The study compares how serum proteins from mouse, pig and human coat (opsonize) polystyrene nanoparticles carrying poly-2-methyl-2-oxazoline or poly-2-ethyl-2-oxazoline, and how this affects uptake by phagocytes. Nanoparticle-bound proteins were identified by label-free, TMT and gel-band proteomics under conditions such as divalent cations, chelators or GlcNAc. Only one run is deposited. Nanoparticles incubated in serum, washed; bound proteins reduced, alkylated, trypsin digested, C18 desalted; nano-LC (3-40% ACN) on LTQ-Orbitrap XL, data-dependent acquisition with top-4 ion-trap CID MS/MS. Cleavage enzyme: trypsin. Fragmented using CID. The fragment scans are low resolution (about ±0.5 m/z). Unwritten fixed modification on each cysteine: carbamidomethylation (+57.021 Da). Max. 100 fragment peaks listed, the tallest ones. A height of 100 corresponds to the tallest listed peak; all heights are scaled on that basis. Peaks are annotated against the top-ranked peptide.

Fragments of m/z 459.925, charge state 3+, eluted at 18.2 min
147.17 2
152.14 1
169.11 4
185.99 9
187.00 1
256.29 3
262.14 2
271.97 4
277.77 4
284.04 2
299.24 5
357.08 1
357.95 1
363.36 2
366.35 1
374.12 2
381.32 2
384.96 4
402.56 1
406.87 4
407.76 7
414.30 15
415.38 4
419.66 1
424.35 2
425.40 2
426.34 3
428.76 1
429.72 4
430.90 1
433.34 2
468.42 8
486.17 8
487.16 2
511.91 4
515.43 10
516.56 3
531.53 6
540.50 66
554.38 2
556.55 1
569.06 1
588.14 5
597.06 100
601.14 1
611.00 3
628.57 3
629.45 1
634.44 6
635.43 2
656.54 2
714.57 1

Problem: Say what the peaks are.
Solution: 277.77 = y5^2+; 363.36 = y7^2+; 468.42 = y9^2+; 511.91 = y10^2+; 540.50 = y11^2+; 597.06 = y12^2+; 185.99 = b2; 299.24 = b3; 169.11 = b2-NH3; 426.34 = b5-NH3

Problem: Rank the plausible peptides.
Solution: GQLGSPLGNPPGRK
P(correct): 99%

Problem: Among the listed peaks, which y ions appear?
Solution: y5, y7, y9, y10, y11 and y12.